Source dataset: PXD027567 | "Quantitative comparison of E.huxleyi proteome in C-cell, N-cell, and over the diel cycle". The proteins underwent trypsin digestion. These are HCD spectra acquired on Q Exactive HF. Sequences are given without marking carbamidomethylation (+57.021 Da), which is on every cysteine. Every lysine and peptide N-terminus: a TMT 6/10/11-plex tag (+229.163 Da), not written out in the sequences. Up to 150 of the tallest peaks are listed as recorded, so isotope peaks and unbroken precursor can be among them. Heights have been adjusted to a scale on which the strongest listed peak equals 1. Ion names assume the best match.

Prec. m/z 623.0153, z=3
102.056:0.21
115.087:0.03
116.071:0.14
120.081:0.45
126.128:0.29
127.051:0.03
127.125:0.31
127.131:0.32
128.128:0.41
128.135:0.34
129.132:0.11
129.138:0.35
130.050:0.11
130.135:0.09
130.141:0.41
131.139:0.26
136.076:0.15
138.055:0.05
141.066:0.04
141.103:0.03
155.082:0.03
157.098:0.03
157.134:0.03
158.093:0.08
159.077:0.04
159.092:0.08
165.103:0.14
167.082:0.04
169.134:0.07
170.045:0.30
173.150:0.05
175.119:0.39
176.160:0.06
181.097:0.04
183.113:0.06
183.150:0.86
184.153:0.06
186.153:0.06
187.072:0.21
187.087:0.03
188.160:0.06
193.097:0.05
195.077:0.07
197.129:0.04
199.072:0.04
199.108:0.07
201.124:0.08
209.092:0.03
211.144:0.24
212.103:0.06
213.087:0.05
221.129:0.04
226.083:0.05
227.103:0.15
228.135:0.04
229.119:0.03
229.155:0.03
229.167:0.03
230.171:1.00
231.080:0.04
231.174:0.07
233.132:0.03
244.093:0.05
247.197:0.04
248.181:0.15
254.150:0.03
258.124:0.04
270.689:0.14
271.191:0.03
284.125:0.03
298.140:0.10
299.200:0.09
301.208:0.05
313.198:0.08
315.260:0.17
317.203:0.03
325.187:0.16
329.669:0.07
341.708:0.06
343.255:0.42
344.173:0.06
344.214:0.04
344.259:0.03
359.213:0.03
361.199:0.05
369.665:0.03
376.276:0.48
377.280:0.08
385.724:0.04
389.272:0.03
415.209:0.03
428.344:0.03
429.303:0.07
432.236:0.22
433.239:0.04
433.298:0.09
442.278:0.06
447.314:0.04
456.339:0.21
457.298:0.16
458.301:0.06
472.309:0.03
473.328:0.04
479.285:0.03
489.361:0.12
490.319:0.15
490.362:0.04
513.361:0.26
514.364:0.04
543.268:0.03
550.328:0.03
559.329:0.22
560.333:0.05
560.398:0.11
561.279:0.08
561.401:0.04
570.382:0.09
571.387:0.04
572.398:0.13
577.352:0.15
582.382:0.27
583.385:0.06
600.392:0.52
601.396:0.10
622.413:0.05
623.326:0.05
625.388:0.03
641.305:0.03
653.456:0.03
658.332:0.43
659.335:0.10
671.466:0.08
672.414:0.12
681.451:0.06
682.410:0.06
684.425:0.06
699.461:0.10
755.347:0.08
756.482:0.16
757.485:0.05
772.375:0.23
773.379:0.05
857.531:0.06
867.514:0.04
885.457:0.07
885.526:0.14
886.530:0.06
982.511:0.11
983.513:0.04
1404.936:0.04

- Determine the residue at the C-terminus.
  Arginine (R).

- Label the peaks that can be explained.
    102.056 E immonium
  126.128 reporter ion
  127.125 reporter ion
  127.131 reporter ion
  128.128 reporter ion
  128.135 reporter ion
  129.132 reporter ion
  129.138 reporter ion
  130.135 reporter ion
  130.141 reporter ion
  131.139 reporter ion
  158.093 y1-NH3+
  159.092 W immonium
  175.119 y1+
  230.171 tag ion
  231.174 tag ion isotope
  284.125 GEP internal
  298.140 PEA internal
  315.260 a1+
  325.187 PIN internal
  329.669 y5++
  343.255 b1+
  344.173 y2-NH3+
  344.259 b1+ isotope
  361.199 y2+
  415.209 y3-NH3+
  428.344 a2+
  432.236 y3+
  433.239 y3+ isotope
  456.339 b2+
  513.361 b3+
  514.364 b3+ isotope
  543.268 y4-H2O+
  561.279 y4+
  572.398 a4+
  582.382 b4-H2O+
  583.385 b4-H2O+ isotope
  600.392 b4+
  601.396 b4+ isotope
  641.305 y5-NH3+
  658.332 y5+
  659.335 y5+ isotope
  671.466 a5+
  681.451 b5-H2O+
  699.461 b5+
  755.347 y6-NH3+
  756.482 b6+
  757.485 b6+ isotope
  772.375 y6+
  773.379 y6+ isotope
  857.531 a7+
  867.514 b7-H2O+
  885.457 y7+
  885.526 b7+
  886.530 b7+ isotope
  982.511 y8+
  983.513 y8+ isotope

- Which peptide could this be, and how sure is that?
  {"LLGSVGEPINPEAWR": "99%"}

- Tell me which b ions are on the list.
  b1, b2, b3, b4, b5, b6 and b7.